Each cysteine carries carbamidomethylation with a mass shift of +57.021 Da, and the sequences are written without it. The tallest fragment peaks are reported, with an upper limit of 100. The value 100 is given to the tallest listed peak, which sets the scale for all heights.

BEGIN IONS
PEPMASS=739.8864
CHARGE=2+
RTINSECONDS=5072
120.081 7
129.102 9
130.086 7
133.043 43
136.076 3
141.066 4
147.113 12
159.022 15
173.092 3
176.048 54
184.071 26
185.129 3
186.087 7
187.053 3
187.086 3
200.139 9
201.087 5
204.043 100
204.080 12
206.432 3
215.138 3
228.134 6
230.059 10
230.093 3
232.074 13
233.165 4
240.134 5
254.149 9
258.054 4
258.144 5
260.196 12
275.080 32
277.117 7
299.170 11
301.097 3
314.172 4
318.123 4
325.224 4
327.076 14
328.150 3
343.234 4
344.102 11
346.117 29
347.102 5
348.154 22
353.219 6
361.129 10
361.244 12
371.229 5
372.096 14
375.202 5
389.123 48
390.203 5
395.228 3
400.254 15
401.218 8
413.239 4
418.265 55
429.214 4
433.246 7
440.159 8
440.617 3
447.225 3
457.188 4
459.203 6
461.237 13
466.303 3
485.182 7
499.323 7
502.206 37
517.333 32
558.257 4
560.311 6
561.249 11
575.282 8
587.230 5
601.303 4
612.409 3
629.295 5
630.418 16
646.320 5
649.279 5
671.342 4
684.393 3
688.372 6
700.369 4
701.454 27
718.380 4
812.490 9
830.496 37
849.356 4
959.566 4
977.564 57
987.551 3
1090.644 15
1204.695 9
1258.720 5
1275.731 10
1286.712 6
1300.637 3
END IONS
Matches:
* (+43.01)-CANLFEALVGTLK | confident
Calculated monoisotopic mass: 1477.7599 Da; Error: -1.1 ppm; Stretches of unproven order: none
Assigned peaks: 120.08 is immonium F, 129.10 is y1-H2O+, 130.09 is y1-NH3+, 133.04 is immonium C(cam), 147.11 is y1+, 173.09 is int. EA-CO, 176.05 is a1+, 185.13 is int. AL, 186.09 is int. AN, 200.14 is int. NL-CO, 201.09 is int. EA, 204.04 is b1+, 215.14 is int. TL, 228.13 is int. NL, 240.13 is int. VGT-H2O, 258.14 is int. VGT, 260.20 is y2+, 275.08 is b2+, 277.12 is int. FE, 299.17 is int. ANL, 314.17 is int. EAL, 343.23 is y3-H2O+, 348.15 is int. FEA, 361.13 is a3+, 361.24 is y3+, 371.23 is int. LVGT, 372.10 is b3-NH3+, 375.20 is int. NLF, 389.12 is b3+, 390.20 is int. LFE, 400.25 is y4-H2O+, 413.24 is int. EALV, 418.27 is y4+, 461.24 is int. LFEA, 485.18 is b4-NH3+, 499.32 is y5-H2O+, 502.21 is b4+, 517.33 is y5+, 612.41 is y6-H2O+, 630.42 is y6+, 649.28 is b5+, 701.45 is y7+, 812.49 is y8-H2O+, 830.50 is y8+, 849.36 is b7+, 977.56 is y9+, 1090.64 is y10+, 1204.70 is y11+, 1275.73 is y12+

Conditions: The sample was prepared from Homo sapiens. The sample: clinical group: histologically normal; time: adult; material: monocytes; extract: basic reversed-phase peptide fractionation; method: basic reversed-phase fractionation, LTQ Orbitrap Elite; fraction: 06. Digestion was done with trypsin. The experiment used HCD for fragmentation.